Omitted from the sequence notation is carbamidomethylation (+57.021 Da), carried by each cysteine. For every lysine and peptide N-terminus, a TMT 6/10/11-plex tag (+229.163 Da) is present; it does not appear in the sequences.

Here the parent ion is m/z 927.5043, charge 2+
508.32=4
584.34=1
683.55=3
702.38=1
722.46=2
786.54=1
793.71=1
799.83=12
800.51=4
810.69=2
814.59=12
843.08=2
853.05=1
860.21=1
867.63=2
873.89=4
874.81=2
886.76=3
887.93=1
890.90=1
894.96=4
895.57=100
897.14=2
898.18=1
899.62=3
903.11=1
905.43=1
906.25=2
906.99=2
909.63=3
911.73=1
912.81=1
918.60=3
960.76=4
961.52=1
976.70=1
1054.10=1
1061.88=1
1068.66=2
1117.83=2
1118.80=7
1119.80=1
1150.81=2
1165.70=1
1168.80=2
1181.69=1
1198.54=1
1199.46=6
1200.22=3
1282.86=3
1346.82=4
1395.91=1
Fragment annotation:
* 508.32 = b2
* 722.46 = b4
* 918.60 = precursor-H2O++
* 1282.86 = b9
* 1346.82 = y12
Proposed sequence: YDTLAQM(ox)LTLGNIR
Certainty: 90%
Theoretical neutral mass: 1852.9920 Da
Precursor mass error: +1.1 ppm
Explained intensity: 7%
Backbone bonds with an ion: 3 of 13
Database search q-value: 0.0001
Measured neutral mass: 1852.994 Da
Order not shown by the fragments: Y1-D2, T3-L4, A5-T9, L10-R14

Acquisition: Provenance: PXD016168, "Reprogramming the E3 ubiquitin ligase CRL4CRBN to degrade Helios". Organism of origin: Homo sapiens. Digestion: trypsin. Spectra were acquired by CID fragmentation; the instrument was Orbitrap Fusion Lumos. Fragment masses are of low resolution, good to about 0.5 m/z.